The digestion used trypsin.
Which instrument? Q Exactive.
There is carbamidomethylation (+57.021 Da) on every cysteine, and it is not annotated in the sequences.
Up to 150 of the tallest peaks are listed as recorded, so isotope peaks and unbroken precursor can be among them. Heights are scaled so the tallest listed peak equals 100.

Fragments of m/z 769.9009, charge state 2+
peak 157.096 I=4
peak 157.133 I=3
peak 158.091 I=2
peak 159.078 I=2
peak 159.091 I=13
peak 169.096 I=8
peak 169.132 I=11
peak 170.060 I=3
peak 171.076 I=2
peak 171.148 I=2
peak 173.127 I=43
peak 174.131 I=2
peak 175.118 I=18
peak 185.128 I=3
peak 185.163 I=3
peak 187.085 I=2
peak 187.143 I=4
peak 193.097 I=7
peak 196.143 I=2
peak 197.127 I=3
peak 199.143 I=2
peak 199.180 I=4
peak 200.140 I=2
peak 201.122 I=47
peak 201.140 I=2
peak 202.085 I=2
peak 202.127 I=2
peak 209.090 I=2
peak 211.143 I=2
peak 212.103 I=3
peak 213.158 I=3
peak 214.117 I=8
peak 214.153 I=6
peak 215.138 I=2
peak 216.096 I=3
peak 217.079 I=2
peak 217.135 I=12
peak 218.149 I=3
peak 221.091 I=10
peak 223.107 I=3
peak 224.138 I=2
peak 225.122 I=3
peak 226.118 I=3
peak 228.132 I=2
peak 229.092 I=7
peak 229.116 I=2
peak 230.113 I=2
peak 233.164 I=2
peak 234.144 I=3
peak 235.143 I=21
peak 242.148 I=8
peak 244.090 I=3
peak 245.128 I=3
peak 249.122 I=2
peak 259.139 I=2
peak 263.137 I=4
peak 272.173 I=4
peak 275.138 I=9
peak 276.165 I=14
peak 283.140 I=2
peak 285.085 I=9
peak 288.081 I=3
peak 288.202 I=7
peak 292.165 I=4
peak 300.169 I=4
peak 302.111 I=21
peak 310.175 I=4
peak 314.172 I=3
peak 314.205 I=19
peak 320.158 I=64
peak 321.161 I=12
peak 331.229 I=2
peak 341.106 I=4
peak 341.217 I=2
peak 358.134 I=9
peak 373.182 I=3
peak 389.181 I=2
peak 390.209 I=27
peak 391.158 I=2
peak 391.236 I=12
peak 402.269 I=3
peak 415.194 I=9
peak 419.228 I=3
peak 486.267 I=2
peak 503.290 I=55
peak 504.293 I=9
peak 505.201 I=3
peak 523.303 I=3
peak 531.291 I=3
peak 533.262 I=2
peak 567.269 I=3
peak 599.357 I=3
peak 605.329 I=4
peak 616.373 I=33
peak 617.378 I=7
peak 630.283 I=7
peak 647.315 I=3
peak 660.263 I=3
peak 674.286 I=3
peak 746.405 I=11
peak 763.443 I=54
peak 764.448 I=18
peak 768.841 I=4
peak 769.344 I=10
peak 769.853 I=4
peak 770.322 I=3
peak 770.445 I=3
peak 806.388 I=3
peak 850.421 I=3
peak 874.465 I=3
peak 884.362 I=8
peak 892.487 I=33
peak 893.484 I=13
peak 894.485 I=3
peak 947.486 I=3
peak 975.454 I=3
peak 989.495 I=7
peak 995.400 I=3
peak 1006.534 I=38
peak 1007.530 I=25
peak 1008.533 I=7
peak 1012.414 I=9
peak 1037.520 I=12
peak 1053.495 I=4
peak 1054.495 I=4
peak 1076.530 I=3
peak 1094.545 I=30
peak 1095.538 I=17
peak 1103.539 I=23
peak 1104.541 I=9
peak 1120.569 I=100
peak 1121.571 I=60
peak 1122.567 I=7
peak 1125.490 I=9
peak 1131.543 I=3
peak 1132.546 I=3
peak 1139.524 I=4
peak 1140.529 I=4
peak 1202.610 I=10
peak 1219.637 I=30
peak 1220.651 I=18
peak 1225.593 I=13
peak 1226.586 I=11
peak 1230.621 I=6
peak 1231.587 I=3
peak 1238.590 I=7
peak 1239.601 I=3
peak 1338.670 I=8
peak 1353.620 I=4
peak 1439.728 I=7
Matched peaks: 175.118 y1, 276.165 y2, 390.209 y3, 503.290 y4, 616.373 y5, 763.443 y6, 892.487 y7, 1006.534 y8, 1120.569 y9, 1219.637 y10, 1439.728 y12, 157.096 b2, 320.158 b3, 419.228 b4, 533.262 b5, 647.315 b6, 158.091 y1-NH3, 259.139 y2-NH3, 373.182 y3-NH3, 486.267 y4-NH3, 599.357 y5-NH3, 746.405 y6-NH3, 874.465 y7-H2O, 989.495 y8-NH3, 1103.539 y9-NH3, 1202.610 y10-NH3, 630.283 b6-NH3, 292.165 a3, 193.097 internal-GY-CO, 200.140 internal-LN-CO, 214.117 internal-VN, 216.096 internal-NT, 221.091 internal-GY, 228.132 internal-LN, 229.092 internal-NN, 235.143 internal-YV-CO, 244.090 internal-NE, 263.137 internal-YV, 341.217 internal-ILN, 358.134 internal-NNE, 391.158 internal-NEF, 505.201 internal-NNEF, 321.161 b3 M+1, 504.293 y4 M+1, 617.378 y5 M+1, 764.448 y6 M+1, 893.484 y7 M+1, 894.485 y7 M+2, 1007.530 y8 M+1, 1008.533 y8 M+2, 1104.541 y9-NH3 M+1, 1121.571 y9 M+1, 1122.567 y9 M+2, 1220.651 y10 M+1
Peptide: VGYVNNEFILNTR
ID confidence: 99%
Modifications: none
Formula: C69H107N19O21
Theoretical neutral mass: 1537.7889 Da
Share of listed intensity explained: 59%
Cleavages seen: 12 of 12
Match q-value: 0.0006
Measured neutral mass: 1537.787 Da